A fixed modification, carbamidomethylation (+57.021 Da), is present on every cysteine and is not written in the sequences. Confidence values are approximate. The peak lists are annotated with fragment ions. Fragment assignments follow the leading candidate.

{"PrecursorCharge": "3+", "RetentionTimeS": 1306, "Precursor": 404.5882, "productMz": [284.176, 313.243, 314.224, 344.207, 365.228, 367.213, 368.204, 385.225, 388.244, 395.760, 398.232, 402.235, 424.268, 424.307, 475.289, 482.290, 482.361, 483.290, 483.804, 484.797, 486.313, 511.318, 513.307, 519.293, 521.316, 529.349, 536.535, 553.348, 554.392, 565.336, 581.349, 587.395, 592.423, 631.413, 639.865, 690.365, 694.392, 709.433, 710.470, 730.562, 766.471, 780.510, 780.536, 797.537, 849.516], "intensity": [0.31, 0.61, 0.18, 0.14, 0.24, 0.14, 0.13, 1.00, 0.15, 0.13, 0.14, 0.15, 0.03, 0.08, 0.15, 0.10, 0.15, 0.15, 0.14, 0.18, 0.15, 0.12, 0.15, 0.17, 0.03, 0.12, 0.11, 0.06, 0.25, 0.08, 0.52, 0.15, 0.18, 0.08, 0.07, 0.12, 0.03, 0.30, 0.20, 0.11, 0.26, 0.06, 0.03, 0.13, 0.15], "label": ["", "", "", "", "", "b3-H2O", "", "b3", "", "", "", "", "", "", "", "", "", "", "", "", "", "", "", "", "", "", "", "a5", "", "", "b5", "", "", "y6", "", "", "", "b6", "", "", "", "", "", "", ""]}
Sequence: RLDPVKVTGVK
Confidence: 0.80
Other contenders: something else [0.20]
Precursor neutral mass: 1210.743 Da

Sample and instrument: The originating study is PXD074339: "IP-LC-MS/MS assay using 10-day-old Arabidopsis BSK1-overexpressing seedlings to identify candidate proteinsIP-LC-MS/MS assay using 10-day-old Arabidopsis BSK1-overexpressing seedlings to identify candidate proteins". The sample is from Arabidopsis thaliana. The enzyme used for digestion was trypsin. Fragment spectra were generated by CID and measured on timsTOF Pro.